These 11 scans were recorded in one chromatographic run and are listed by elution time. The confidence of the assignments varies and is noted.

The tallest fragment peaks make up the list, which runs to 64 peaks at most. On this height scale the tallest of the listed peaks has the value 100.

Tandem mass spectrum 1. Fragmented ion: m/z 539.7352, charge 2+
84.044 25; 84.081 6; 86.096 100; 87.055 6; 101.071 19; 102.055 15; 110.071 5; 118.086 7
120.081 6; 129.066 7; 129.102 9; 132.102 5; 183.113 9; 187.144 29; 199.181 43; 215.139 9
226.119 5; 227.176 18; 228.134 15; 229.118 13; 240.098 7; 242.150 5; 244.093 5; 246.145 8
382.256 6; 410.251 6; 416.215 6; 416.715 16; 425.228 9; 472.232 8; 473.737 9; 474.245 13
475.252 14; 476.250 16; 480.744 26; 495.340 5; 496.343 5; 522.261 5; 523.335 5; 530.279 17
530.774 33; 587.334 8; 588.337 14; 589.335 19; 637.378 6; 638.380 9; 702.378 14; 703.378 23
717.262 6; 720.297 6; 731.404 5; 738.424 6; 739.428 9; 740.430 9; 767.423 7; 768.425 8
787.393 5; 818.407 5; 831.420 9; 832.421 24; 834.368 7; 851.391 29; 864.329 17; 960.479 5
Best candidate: TLFDGNHQM(ox)
ID confidence: 0.85
Precursor error: +0.8 ppm; Share of listed intensity explained: 29%
Explained peaks: 84.044 (immonium Q-17), 86.096 (immonium L/I), 87.055 (immonium N), 101.071 (immonium Q), 102.055 (y1-64), 110.071 (immonium H), 120.081 (immonium F), 187.144 (a2), 215.139 (b2), 717.262 (y6), 864.329 (y7)

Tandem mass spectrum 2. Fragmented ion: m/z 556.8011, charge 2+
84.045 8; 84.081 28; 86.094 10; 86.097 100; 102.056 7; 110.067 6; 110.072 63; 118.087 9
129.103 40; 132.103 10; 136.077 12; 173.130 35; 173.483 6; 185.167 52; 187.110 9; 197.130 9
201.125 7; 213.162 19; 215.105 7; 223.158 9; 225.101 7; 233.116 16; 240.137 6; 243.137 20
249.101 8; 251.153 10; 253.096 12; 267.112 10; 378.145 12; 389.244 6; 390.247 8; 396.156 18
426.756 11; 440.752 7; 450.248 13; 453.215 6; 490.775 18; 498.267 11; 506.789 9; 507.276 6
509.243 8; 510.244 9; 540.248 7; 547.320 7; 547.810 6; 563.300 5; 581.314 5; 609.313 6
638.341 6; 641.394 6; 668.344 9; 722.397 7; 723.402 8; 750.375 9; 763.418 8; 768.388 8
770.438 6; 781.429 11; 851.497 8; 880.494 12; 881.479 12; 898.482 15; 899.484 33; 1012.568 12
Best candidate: SLDHSKLVDV
ID confidence: 0.99
Precursor error: +0.3 ppm; Share of listed intensity explained: 38%
Explained peaks: 84.081 (immonium K-17), 86.097 (immonium L/I), 110.072 (immonium H), 118.087 (y1), 173.130 (a2), 201.125 (b2), 215.105 (y2-18), 233.116 (y2), 440.752 (b8^2), 453.215 (b4), 498.267 (b9^2), 540.248 (b5), 668.344 (b6), 763.418 (b7-18), 781.429 (b7), 880.494 (b8)

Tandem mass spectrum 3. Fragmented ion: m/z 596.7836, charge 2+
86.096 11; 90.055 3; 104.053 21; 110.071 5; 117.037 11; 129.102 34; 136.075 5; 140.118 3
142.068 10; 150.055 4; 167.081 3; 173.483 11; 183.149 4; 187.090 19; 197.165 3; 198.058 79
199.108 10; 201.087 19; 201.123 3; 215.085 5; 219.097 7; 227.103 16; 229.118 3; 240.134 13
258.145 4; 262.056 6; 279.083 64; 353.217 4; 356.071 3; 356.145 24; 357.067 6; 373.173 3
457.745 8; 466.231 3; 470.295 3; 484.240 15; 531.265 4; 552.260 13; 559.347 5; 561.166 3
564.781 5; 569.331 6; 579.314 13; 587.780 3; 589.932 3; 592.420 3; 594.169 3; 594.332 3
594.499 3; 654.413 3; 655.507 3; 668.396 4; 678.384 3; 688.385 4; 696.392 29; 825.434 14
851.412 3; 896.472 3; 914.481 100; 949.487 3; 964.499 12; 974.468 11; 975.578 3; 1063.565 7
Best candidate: MM(ox)PEEKLVEA
ID confidence: 0.95
Precursor error: +0.9 ppm; Share of listed intensity explained: 50%
Explained peaks: 86.096 (immonium L/I), 90.055 (y1), 104.053 (immonium M), 201.087 (y2-18), 215.085 (b2-64), 219.097 (y2), 279.083 (b2), 356.145 (int(PEE)), 457.745 (y8^2), 470.295 (int(EKLV)), 484.240 (int(PEEK)), 531.265 (y9^2), 552.260 (b9^2), 559.347 (y5), 564.781 (p-64^2), 587.780 (p-18^2), 688.385 (y6), 696.392 (int(PEEKLV)), 896.472 (y8-18), 914.481 (y8), 974.468 (b8)

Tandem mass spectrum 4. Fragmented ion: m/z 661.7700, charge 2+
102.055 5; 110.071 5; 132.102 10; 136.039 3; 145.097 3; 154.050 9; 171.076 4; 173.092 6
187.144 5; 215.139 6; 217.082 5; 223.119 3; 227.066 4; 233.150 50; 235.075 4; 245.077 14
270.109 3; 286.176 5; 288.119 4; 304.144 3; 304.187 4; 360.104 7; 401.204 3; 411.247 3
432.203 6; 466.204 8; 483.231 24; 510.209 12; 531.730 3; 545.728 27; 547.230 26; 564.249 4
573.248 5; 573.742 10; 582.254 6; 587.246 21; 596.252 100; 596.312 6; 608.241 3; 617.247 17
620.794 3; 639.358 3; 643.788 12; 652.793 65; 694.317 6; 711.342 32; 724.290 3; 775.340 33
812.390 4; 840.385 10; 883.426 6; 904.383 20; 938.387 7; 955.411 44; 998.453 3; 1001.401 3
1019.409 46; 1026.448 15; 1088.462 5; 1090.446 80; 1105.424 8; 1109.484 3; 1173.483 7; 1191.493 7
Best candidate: SM(ox)DELNHDFQA
ID confidence: 0.80
Explained peaks: 102.055 (immonium E), 110.071 (immonium H), 171.076 (b2-64), 235.075 (b2), 608.241 (b10-18^2), 617.247 (b10^2), 955.411 (y8-18), 1088.462 (y9), 1105.424 (b9)

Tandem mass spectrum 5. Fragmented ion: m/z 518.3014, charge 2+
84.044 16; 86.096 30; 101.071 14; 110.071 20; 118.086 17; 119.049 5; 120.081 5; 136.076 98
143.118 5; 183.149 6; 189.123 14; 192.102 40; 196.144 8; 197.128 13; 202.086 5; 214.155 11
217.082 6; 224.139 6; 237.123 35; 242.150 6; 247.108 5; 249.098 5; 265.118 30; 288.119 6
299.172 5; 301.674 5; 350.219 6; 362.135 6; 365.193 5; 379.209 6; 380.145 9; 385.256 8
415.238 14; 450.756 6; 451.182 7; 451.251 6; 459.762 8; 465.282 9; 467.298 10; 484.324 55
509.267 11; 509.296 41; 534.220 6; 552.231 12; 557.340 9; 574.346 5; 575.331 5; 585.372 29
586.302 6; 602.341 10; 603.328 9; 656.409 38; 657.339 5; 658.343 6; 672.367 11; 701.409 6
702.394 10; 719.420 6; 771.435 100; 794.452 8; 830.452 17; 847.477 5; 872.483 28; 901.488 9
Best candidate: QLLQHVQAV
ID confidence: 0.99
Precursor error: +0.9 ppm; Share of listed intensity explained: 33%
Explained peaks: 84.044 (immonium Q-17), 86.096 (immonium L/I), 101.071 (a1), 110.071 (immonium H), 118.086 (y1), 189.123 (y2), 214.155 (a2), 224.139 (b2-18), 242.150 (b2), 299.172 (y3-18), 301.674 (b5-18^2), 365.193 (int(QHV)), 379.209 (int(LQH)), 415.238 (b7-18^2), 450.756 (b8-18^2), 451.251 (b8-17^2), 459.762 (b8^2), 465.282 (b4-18), 509.296 (p-18^2), 602.341 (b5-18), 603.328 (b5-17), 701.409 (b6-18), 702.394 (b6-17), 719.420 (b6), 794.452 (y7), 830.452 (b7-17), 847.477 (b7), 901.488 (b8-17)
Likely co-fragmented peptide: YTDATPLRV, 2+, precursor 518.28. Ions: 265.118 (b2), 380.145 (b3), 451.182 (b4), 484.324 (y4), 552.231 (b5), 585.372 (y5), 656.409 (y6), 771.435 (y7), 872.483 (y8)

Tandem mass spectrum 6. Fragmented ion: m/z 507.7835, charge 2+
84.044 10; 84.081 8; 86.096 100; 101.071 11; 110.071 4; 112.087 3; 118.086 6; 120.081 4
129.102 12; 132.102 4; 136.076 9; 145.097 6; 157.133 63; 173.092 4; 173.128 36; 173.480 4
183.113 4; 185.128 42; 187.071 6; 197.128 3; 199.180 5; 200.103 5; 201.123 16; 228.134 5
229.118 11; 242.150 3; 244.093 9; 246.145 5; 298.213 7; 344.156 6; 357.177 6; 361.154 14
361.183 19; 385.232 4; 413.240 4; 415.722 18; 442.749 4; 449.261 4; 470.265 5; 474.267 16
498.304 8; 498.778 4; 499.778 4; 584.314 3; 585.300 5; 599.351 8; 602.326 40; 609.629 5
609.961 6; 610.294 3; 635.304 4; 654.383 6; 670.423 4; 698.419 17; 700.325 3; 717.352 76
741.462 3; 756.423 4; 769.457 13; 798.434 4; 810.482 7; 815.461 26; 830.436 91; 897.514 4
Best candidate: ALLDQIREG
ID confidence: 0.99
Precursor error: +1.9 ppm; Share of listed intensity explained: 69%
Explained peaks: 84.044 (immonium E-18), 86.096 (immonium L/I), 101.071 (immonium Q), 112.087 (immonium R-17), 157.133 (a2), 185.128 (b2), 187.071 (y2-18), 201.123 (int(LD-28)), 229.118 (int(LD)), 242.150 (int(QI)), 244.093 (int(DQ)), 298.213 (b3), 344.156 (y3-17), 357.177 (int(LDQ)), 361.183 (y3), 413.240 (b4), 415.722 (y7^2), 470.265 (b8^2), 474.267 (y4), 498.778 (p-18^2), 584.314 (y5-18), 585.300 (y5-17), 602.326 (y5), 654.383 (b6), 700.325 (y6-17), 717.352 (y6), 810.482 (b7), 830.436 (y7)

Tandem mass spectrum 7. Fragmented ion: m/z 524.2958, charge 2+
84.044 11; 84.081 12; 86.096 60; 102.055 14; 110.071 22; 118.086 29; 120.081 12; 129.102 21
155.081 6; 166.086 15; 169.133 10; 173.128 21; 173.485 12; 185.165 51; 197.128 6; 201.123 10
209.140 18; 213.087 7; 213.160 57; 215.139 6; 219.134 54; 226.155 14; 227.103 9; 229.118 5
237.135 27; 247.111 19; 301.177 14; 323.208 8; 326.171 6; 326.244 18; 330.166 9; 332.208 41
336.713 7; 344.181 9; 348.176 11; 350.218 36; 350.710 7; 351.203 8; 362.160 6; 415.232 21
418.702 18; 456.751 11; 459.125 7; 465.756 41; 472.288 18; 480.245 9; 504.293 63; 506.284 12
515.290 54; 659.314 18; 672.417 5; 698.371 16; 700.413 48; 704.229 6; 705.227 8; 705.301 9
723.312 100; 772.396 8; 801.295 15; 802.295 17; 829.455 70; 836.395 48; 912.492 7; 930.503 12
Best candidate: HVLPGPVETV
ID confidence: 0.99
Precursor error: +1.0 ppm; Share of listed intensity explained: 65%
Explained peaks: 84.044 (immonium E-18), 86.096 (immonium L/I), 102.055 (immonium E), 110.071 (immonium H), 118.086 (y1), 155.081 (int(PG)), 169.133 (int(PV-28)), 185.165 (int(VL-28)), 197.128 (int(PV)), 201.123 (y2-18), 209.140 (a2), 213.160 (int(VL)), 219.134 (y2), 229.118 (int(VE)), 237.135 (b2), 301.177 (b6^2), 326.171 (int(PVE)), 330.166 (y3-18), 332.208 (b3-18), 348.176 (y3), 350.218 (b3), 350.710 (b7^2), 351.203 (int(PGPV)), 415.232 (b8^2), 456.751 (b9-18^2), 465.756 (b9^2), 480.245 (int(PGPVE)), 504.293 (b5), 515.290 (p-18^2), 672.417 (a7), 698.371 (y7), 700.413 (b7), 829.455 (b8), 912.492 (b9-18), 930.503 (b9)

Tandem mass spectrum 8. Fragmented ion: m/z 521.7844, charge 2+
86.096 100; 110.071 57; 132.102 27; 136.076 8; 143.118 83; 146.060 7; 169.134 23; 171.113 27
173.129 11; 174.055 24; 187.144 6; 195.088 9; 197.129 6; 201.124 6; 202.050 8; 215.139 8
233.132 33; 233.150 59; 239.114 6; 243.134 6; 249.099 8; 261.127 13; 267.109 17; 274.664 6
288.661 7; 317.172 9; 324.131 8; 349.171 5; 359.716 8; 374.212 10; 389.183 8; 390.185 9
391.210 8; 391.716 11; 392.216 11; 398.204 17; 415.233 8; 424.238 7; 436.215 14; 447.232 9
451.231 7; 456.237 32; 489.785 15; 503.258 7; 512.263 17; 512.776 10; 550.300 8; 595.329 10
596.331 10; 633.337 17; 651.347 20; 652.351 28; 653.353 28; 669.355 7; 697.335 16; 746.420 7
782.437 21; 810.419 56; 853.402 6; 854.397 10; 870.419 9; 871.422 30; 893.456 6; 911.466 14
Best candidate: M(ox)LLEHGITL
ID confidence: 0.99
Precursor error: +1.3 ppm; Share of listed intensity explained: 66%
Explained peaks: 86.096 (immonium L/I), 110.071 (immonium H), 132.102 (y1), 143.118 (int(GI-28)), 171.113 (int(GI)), 195.088 (int(HG)), 197.129 (b2-64), 215.139 (y2-18), 233.132 (a2), 233.150 (y2), 239.114 (int(EH-28)), 243.134 (int(LE)), 249.099 (int(EH-18)), 261.127 (b2), 267.109 (int(EH)), 324.131 (int(EHG)), 349.171 (b6^2), 374.212 (b3), 447.232 (b8-18^2), 456.237 (b8^2), 489.785 (p-64^2), 503.258 (b4), 512.776 (p-18^2), 633.337 (b6-64), 651.347 (y6-18), 669.355 (y6), 697.335 (b6), 746.420 (b7-64), 782.437 (y7), 810.419 (b7), 893.456 (b8-18), 911.466 (b8)

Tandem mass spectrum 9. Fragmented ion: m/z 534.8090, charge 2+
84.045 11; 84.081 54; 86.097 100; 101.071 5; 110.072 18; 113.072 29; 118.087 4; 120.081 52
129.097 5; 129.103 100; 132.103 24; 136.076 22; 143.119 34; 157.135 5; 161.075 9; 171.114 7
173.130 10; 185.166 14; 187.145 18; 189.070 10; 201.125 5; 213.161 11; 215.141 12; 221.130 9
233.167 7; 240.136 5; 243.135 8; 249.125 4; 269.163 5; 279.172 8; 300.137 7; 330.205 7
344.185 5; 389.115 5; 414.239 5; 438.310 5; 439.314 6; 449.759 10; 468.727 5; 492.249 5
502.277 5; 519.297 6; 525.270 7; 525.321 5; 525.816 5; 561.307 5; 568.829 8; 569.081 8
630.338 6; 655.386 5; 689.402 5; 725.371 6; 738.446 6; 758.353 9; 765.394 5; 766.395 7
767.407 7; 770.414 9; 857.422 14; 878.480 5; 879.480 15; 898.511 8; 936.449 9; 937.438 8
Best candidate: GLKDFKTFL
ID confidence: 0.99
Precursor error: +1.8 ppm; Share of listed intensity explained: 40%
Explained peaks: 84.081 (immonium K-17), 86.097 (immonium L/I), 120.081 (immonium F), 132.103 (y1), 143.119 (a2), 171.114 (b2), 279.172 (y2), 414.239 (b4), 449.759 (y7^2), 492.249 (int(DFKT)), 519.297 (int(KDFK)), 561.307 (b5), 655.386 (y5), 689.402 (b6), 770.414 (y6), 898.511 (y7)

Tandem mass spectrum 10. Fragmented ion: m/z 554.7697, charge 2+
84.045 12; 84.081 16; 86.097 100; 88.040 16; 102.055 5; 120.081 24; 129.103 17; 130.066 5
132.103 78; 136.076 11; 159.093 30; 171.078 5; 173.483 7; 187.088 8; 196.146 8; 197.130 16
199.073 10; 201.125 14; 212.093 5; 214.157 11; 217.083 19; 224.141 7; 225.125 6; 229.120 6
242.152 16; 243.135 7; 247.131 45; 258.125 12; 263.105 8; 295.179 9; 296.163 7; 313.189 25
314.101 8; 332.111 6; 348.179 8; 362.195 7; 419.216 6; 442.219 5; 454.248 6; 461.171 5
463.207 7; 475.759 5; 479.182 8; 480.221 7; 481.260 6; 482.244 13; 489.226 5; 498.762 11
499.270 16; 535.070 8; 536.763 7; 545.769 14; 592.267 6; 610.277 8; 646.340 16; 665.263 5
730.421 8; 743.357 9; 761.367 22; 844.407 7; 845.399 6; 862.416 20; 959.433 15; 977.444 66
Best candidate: QLAWFDTDL
ID confidence: 0.99
Precursor error: +1.1 ppm; Share of listed intensity explained: 76%
Explained peaks: 84.045 (immonium Q-17), 86.097 (immonium L/I), 88.040 (immonium D), 120.081 (immonium F), 132.103 (y1), 159.093 (immonium W), 199.073 (int(DT-18)), 214.157 (a2), 217.083 (int(DT)), 224.141 (b2-18), 225.125 (b2-17), 229.120 (y2-18), 242.152 (b2), 247.131 (y2), 258.125 (int(AW)), 263.105 (int(FD)), 295.179 (b3-18), 296.163 (b3-17), 313.189 (b3), 314.101 (int(DTD-18)), 332.111 (int(DTD)), 348.179 (y3), 463.207 (y4), 479.182 (int(FDTD)), 481.260 (b4-18), 482.244 (b4-17), 499.270 (b4), 545.769 (p-18^2), 592.267 (y5-18), 610.277 (y5), 646.340 (b5), 743.357 (b6-18), 761.367 (b6), 844.407 (b7-18), 862.416 (b7), 959.433 (b8-18), 977.444 (b8)

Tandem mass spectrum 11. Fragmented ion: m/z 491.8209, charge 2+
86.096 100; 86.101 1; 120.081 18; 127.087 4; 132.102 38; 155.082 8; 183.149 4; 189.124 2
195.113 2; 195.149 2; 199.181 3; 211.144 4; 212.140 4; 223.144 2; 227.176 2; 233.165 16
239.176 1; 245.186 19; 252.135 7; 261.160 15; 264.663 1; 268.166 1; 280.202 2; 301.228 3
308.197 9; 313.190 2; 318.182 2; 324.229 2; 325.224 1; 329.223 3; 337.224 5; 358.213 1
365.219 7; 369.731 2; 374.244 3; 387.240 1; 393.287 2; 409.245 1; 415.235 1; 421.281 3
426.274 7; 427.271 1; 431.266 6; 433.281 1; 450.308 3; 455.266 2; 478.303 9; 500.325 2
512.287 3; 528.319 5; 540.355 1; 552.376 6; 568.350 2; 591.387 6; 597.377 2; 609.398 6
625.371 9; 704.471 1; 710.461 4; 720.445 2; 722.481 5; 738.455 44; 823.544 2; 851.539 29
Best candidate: FLIGPPLLI
ID confidence: 0.99
Precursor error: +1.0 ppm; Share of listed intensity explained: 83%
Explained peaks: 86.096 (immonium L/I), 120.081 (immonium F), 127.087 (int(GP-28)), 132.102 (y1), 155.082 (int(GP)), 183.149 (int(PL-28)), 195.113 (int(PP)), 211.144 (int(PL)), 227.176 (y2-18), 233.165 (a2), 245.186 (y2), 252.135 (int(GPP)), 261.160 (b2), 268.166 (int(IGP)), 308.197 (int(PPL)), 324.229 (int(PLL)), 365.219 (int(IGPP)), 374.244 (b3), 421.281 (int(PPLL)), 431.266 (b4), 500.325 (a5), 528.319 (b5), 552.376 (y5), 597.377 (a6), 609.398 (y6), 625.371 (b6), 710.461 (a7), 720.445 (b7-18), 722.481 (y7), 738.455 (b7), 823.544 (a8), 851.539 (b8)

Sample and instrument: The specimen is from Homo sapiens. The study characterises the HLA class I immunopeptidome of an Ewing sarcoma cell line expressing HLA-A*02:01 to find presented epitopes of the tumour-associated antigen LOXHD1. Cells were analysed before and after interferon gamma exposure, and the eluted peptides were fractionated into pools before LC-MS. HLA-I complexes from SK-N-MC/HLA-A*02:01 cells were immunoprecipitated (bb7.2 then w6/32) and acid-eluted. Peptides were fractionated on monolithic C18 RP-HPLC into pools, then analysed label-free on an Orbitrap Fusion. Conditions of this sample: run type: fraction series; strain: SK-N-MC expressing HLA-A*02:01; material: cells; health: Ewing sarcoma; treatment: interferon gamma; dose: 100 IU/mL; time: 24 h; extract: HLA class I peptides (bb7.2 immunoprecipitation); fraction: 7. The peptides went into the measurement without being digested by a protease. Data were collected with HCD fragmentation on Orbitrap Fusion.